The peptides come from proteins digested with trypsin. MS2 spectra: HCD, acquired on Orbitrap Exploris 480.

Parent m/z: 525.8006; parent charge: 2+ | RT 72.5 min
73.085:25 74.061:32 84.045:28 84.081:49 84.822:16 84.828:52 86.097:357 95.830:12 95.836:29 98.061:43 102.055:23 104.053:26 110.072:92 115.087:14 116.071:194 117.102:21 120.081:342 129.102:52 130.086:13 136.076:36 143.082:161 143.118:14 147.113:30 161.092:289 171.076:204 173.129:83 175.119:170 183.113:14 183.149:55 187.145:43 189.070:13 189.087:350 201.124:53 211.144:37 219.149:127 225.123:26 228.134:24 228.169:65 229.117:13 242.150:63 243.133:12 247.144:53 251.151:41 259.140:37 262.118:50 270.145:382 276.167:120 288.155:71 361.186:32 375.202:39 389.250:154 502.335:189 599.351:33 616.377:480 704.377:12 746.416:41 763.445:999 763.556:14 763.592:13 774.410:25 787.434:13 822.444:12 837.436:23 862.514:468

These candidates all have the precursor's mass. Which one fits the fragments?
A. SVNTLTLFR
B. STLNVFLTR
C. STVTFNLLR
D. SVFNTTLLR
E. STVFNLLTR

STVFNLLTR, labeled E. b and y ions matched to peaks: 1 for A, 5 for B, 5 for C, 2 for D and 9 for E.

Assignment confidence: very high, 99%
Labelled peaks: y1 (175.119), y2 (276.167), y3 (389.250), y4 (502.335), y5 (616.377), y6 (763.445), y7 (862.514), b2 (189.087), b3 (288.155), y2-NH3 (259.140), y5-NH3 (599.351), y6-NH3 (746.416), b2-H2O (171.076), b3-H2O (270.145), a2 (161.092), int(TV-CO) (173.129), int(TV-H2O) (183.113), int(TV) (201.124), int(VF-CO) (219.149), int(NL) (228.134), int(VF) (247.144), int(FN) (262.118), int(VFN) (361.186), int(FNL) (375.202), T immonium (74.061), L/I immonium (86.097), F immonium (120.081)